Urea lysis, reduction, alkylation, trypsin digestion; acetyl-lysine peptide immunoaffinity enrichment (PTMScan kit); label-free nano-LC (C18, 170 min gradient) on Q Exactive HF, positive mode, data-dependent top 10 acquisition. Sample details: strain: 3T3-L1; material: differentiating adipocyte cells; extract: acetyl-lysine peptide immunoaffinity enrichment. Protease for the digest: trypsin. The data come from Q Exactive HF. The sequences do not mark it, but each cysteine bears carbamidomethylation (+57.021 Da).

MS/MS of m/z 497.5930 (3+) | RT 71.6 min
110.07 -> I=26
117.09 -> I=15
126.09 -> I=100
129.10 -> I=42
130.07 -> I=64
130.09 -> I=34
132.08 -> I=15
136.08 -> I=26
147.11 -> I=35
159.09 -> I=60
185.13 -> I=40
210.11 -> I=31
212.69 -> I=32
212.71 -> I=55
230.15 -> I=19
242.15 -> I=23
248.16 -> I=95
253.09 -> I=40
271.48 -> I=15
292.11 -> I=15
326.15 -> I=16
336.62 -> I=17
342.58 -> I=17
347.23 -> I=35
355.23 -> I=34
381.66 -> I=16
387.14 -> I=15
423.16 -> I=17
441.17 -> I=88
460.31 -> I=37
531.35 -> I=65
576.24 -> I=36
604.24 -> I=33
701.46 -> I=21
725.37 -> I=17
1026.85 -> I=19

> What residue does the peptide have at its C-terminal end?
Lysine, i.e. K.

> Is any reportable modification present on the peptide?
Yes. Modification entry: acetylation on K7.

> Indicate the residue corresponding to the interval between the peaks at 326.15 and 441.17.
Peak-to-peak difference 115.02; matches aspartate (D), residue mass 115.03.

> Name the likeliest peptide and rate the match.
STHDYWK[Acetyl]ALVTK
Estimated confidence: 0.99

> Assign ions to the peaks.
* 126.09 = immonium K(ac)-NH3
* 248.16 = y2
* 441.17 = b4
* 531.35 = y5
* 159.09 = immonium W
* 129.10 = y1-H2O
* 185.13 = internal AL
* 253.09 = internal HD
* 460.31 = y4
* 576.24 = a5
* 147.11 = y1
* 347.23 = y3
* 130.09 = y1-NH3
* 355.23 = internal K[Acetyl]AL
* 604.24 = b5
* 110.07 = immonium H
* 136.08 = immonium Y
* 242.15 = internal K[Acetyl]A
* 701.46 = y6
* 230.15 = y2-H2O
* 423.16 = b4-H2O
* 326.15 = b3

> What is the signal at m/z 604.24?
m/z 604.24 = b5; the first 5 residues (STHDY), charge 1+.

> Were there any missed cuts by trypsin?
The peptide contains none.

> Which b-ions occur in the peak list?
b3, b4 and b5.

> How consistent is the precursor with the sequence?
The m/z calculates to 497.5928, so the error is +0.4 ppm.